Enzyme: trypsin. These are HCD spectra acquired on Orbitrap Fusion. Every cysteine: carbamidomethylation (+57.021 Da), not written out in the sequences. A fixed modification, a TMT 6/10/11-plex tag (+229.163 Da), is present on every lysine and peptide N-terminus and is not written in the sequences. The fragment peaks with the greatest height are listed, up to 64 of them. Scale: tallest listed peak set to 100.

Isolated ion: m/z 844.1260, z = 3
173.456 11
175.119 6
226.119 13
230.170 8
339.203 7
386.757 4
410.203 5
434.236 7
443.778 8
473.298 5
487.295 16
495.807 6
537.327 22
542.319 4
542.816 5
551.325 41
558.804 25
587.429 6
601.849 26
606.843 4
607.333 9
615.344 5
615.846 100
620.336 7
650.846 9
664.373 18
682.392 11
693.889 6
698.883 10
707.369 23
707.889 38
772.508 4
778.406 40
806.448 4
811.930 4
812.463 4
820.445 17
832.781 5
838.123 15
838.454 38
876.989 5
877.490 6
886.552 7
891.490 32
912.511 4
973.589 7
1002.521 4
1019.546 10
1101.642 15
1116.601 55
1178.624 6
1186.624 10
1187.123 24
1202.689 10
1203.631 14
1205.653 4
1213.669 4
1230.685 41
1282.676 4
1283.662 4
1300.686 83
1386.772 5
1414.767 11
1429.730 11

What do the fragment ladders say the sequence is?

With a charge of 3+, the precursor at m/z 844.1260 amounts to 2529.356 Da as a neutral molecule.

Start at 19.018 (water plus a proton) and follow the y series from the C-terminus:
y1 175.119: +156.101 = R
y ion 434.236: +259.117 = a gap that may be C(+57.02) + V, or M + Q (this step gives no order)
y ion 620.336: +186.100 = a gap that may be S + V (this step gives no order)
y ion 707.369: +87.033 = S
y ion 778.406: +71.037 = A
y ion 891.490: +113.084 = L/I
y ion 1019.546: +128.056 = Q
y ion 1116.601: +97.055 = P
y ion 1203.631: +87.030 = S
y ion 1300.686: +97.055 = P
y ion 1429.730: +129.044 = E
Step from the last y ion to MH+: 1100.63 = an unread stretch

With a proton (1.007) as the starting point, the b ladder from the N-terminus reads:
b1 587.429: +586.422 = K(+229.16) with the terminal +229.16
b3 772.508: +185.079 = a gap that may be A + N, or G + Q (this step gives no order)
b4 886.552: +114.044 = N
b5 973.589: +87.037 = S
b6 1101.642: +128.053 = Q
b7 1230.685: +129.043 = E
b9 1414.767: +184.082 = a gap that may be P + S (this step gives no order)

Sequence with mass gaps: K<185.079>NSQEPSPQLAS<186.100><259.117>R. L is written for L/I.

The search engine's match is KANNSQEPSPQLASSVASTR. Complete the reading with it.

AN accounts for the 185.079 gap (calc. 185.080).
SV accounts for the 186.100 gap (calc. 186.100).
AST accounts for the 259.117 gap (calc. 259.117).
Total: 2529.355 Da calculated, 2529.356 Da from the precursor.

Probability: 0.99
Peak assignments: b7^2+ at 615.846 | y13 at 1300.686 | y11 at 1116.601 | b6^2+ at 551.325 | b7 at 1230.685 | y8 at 778.406 | p-NH3^3+ at 838.454 | b9^2+ at 707.889 | y9 at 891.490 | y11^2+ at 558.804 | y7 at 707.369 | b8^2+ at 664.373 | b11^2+ at 820.445 | b5^2+ at 487.295 | p-H2O^3+ at 838.123 | b6 at 1101.642 | y12 at 1203.631 | internal PQ at 226.119 | b9 at 1414.767 | y14 at 1429.730 | y10 at 1019.546 | a7 at 1202.689 | b9-H2O^2+ at 698.883 | y13^2+ at 650.846 | b7-NH3^2+ at 607.333 | b4^2+ at 443.778 | tag ion at 230.170 | internal PQL at 339.203 | y6 at 620.336 | b5 at 973.589 | y4 at 434.236 | b4 at 886.552 | b19^2+ at 1178.624 | b12^2+ iso1 at 877.490 | b1 at 587.429 | y1 at 175.119 | b12^2+ at 876.989 | b6-NH3^2+ at 542.816 | a9 at 1386.772 | internal PSPQ at 410.203 | b3 at 772.508 | b7-H2O^2+ at 606.843 | b6-H2O^2+ at 542.319 | b7-NH3 at 1213.669 | y13-NH3 at 1283.662 | b11-NH3^2+ at 811.930 | b13^2+ at 912.511 | b3^2+ at 386.757 | y10-NH3 at 1002.521 | y13-H2O at 1282.676